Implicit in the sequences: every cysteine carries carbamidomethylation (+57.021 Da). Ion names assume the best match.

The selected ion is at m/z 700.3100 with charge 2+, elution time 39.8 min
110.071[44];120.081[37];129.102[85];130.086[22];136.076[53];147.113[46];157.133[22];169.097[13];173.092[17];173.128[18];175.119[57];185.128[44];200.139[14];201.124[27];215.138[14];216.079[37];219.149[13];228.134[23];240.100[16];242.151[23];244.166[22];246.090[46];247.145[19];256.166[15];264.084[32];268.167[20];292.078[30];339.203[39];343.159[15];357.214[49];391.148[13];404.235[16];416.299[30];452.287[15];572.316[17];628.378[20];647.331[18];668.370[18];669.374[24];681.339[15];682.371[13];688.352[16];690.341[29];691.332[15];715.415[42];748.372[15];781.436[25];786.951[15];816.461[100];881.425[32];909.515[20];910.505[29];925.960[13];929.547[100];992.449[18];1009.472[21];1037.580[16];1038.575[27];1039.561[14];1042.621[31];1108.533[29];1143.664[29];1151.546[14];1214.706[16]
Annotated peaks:
147.113  y1 +K
881.425  y6
1009.472  y7 +Q
1108.533  y8 +V
292.078  b2 +CM
391.148  b3 +V
129.102  y1-H2O
130.086  y1-NH3
992.449  y7-NH3
264.084  a2
136.076  Y immonium
Peptide: CMVQWQEYQK [90%]
Modifications: only the fixed ones | Formula: C61H90N16O18S2 | Theoretical neutral mass: 1398.6060 Da | Share of listed intensity explained: 21% | Bond coverage: 4 of 9 | Source protein: Nesprin-1 (Syne1, Q6ZWR6) | Residues: 5097-5106 | Taxon: Mus musculus | Observed mass: 1398.605 Da | Order taken from the database: C1-M2, W5-Q9

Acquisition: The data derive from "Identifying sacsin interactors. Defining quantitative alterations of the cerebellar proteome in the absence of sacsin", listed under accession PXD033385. Species listed for the study: Homo sapiens and Mus musculus. Conditions of this sample: strain: C57BL/6; material: cerebellum; genotype: Sacs knockout; extract: whole tissue lysate (8 M urea); method: Orbitrap Exploris 480. Peptides were produced with trypsin as the protease. The data were collected using HCD fragmentation.